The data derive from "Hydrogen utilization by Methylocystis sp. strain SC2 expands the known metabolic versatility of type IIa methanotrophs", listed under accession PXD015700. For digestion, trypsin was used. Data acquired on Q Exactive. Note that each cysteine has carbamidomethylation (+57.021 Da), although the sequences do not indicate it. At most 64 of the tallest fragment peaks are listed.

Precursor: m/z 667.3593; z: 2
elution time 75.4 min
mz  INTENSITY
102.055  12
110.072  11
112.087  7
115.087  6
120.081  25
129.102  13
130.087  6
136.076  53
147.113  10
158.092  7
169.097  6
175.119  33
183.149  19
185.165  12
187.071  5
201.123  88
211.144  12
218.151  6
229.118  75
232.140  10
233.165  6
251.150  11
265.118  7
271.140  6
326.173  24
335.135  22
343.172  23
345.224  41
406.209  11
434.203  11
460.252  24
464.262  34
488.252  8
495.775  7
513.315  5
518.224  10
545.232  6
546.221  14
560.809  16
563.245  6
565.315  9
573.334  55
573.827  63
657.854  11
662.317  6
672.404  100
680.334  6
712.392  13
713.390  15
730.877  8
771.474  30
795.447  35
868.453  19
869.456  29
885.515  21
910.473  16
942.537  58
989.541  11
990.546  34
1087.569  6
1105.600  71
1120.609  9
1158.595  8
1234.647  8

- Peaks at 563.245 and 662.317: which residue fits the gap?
  The difference is 99.072, which corresponds to valine (V), residue mass 99.068.

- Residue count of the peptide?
  It contains 12 residues.

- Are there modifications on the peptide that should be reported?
  None to report.

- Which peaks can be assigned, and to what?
  175.119 = y1, 232.140 = y2, 345.224 = y3, 460.252 = y4, 573.334 = y5, 672.404 = y6, 771.474 = y7, 885.515 = y8, 942.537 = y9, 1105.600 = y10, 1234.647 = y11, 229.118 = b2, 563.245 = b5, 662.317 = b6, 158.092 = y1-NH3, 545.232 = b5-H2O, 546.221 = b5-NH3, 201.123 = a2, 271.140 = internal GNV, 335.135 = internal YGN, 434.203 = internal YGNV, 102.055 = imm. E, 112.087 = imm. R-NH3, 136.076 = imm. Y

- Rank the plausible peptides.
  1. VEYGNVVIDLGR (near certain, 99%)
Likely interfering peptide: VIPLDPANPLGAR (2+, m/z 666.88): 513.315 = y5, 795.447 = y8, 910.473 = y9, 1120.609 = y11